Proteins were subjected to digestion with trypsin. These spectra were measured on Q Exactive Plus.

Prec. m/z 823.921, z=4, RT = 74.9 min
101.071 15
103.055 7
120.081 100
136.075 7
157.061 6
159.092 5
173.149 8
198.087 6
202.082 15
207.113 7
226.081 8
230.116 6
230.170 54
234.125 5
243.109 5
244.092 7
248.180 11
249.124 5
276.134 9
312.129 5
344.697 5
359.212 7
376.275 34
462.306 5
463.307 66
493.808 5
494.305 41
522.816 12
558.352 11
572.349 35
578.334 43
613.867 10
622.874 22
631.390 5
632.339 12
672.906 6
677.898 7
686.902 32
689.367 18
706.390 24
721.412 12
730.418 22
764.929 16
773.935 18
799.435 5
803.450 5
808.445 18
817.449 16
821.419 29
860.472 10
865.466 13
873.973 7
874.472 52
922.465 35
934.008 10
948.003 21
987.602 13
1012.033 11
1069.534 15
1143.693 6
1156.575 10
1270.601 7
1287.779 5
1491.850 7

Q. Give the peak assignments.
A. Imm-F (120.08), y2 (463.31), tag ion (230.17), b12 2+ (874.47), y3 (578.33), b4 2+ (494.31), y6 (922.47), b6 2+ (572.35), y1 (376.28), b8 2+ (686.90), y5 (821.42), y4 (706.39), b9 2+ (730.42), b7 2+ (622.87), b13 2+ (948.00), b10 2+ (773.94), b11-H2O 2+ (808.45), y4-NH3 (689.37), b10-H2O 2+ (764.93), b11 2+ (817.45), internal-SN (202.08), y7 (1069.53), Imm-Q (101.07), b4 (987.60), b12-H2O 2+ (865.47), b5 2+ (522.82), b9-H2O 2+ (721.41), b14 2+ (1012.03), b7-H2O 2+ (613.87), y8 (1156.58), internal-FQ (276.13), y9 (1270.60), b8-H2O 2+ (677.90), internal-DQ (244.09), b6 (1143.69), internal-QN (243.11), y4-H2O 2+ (344.70), internal-FT (249.12), Imm-W (159.09)

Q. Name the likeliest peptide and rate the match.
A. (tmt)-WK(tmt)VDGVTQSSSNFQNSFTDQDSK(tmt)
Est. probability: 95%

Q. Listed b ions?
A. b4, b5, b6, b7, b8, b9, b10, b11, b12, b13 and b14.

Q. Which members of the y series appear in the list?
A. y1, y2, y3, y4, y5, y6, y7, y8 and y9.